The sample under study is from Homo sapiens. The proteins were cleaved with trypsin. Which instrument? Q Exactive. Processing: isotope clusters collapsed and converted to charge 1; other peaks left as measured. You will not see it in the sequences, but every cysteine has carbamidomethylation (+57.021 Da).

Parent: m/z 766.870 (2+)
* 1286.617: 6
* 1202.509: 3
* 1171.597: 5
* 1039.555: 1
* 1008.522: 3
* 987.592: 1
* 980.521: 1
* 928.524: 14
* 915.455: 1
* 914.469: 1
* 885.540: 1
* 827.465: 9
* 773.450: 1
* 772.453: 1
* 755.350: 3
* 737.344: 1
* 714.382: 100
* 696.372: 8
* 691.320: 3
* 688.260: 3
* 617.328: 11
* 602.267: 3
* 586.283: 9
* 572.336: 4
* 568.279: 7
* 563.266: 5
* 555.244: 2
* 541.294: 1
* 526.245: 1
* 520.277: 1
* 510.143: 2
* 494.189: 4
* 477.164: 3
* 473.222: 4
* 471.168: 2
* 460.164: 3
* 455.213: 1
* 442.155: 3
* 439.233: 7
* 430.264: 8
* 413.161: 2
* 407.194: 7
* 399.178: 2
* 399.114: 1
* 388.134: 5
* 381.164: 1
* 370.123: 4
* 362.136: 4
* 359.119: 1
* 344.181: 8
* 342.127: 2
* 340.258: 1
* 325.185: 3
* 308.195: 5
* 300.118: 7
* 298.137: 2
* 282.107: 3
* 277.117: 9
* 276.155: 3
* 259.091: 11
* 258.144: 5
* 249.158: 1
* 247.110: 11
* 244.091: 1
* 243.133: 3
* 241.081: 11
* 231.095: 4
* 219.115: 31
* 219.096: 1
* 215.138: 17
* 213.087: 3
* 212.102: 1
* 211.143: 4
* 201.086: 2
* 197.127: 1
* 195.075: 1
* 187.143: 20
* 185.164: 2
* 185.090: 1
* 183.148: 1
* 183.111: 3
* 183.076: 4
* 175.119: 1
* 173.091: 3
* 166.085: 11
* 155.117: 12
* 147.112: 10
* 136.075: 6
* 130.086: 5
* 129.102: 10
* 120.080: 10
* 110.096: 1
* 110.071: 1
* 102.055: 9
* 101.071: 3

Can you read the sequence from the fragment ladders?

Given a precursor m/z of 766.870 and a charge of 2+, the neutral mass equals 1531.725 Da.

y ladder (C-terminus first), start = water + proton (19.018):
y1 147.112: +128.094 = K
y2 276.155: +129.043 = E
y3 407.194: +131.039 = M
y4 520.277: +113.083 = L/I
y5 617.328: +97.051 = P
y6 714.382: +97.054 = P
y7 827.465: +113.083 = L/I
y(n) 1171.597: +344.132 = a gap, left open
y(n) 1286.617: +115.020 = D
The last y ion falls 246.12 short of MH+, which corresponds to possibly M(+15.99) + V

With a proton (1.007) as the starting point, the b ladder from the N-terminus reads:
b2 247.110: +246.103 = possibly M(+15.99) + V
b3 362.136: +115.026 = D
b4 477.164: +115.028 = D

The complement of y 827.465 lies 229.11 from b 477.164: possibly Q + T

These steps get as far as <gap 246.103>DD<gap 229.11>LPPLMEK, leaving the gaps open. Leu and Ile weigh the same, so both are written L.

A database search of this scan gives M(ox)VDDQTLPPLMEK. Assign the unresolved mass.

M(ox)V weighs 246.104, for the gap of 246.103.
QT weighs 229.106, for the gap of 229.11.
Its calculated mass is 1531.726 Da, and the precursor gives 1531.725.

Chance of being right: 0.99
Fragment assignments: 714.382 y(6), 219.115 a(2), 187.143 internal TL-CO, 215.138 internal TL, 247.110 b(2), 617.328 y(5), 147.112 y(1), 129.102 y(1)-H2O, 827.465 y(7), 102.055 imm(E), 696.372 y(6)-H2O, 568.279 internal PPLME, 407.194 y(3), 439.233 internal PPLM, 1286.617 y(11), 308.195 internal LPP, 130.086 y(1)-NH3, 258.144 y(2)-H2O, 1171.597 y(10), 362.136 b(3), 211.143 internal LP, 688.260 b(6)-H2O, 477.164 b(4), 276.155 y(2), 755.350 b(7)-CH4SO, 101.071 imm(Q), 460.164 internal DDQT, 183.111 b(2)-CH4SO, 298.137 b(3)-CH4SO, 413.161 b(4)-CH4SO, 197.127 internal TL-H2O, 244.091 internal DQ, 359.119 internal DDQ, 520.277 y(4), 183.148 internal LP-CO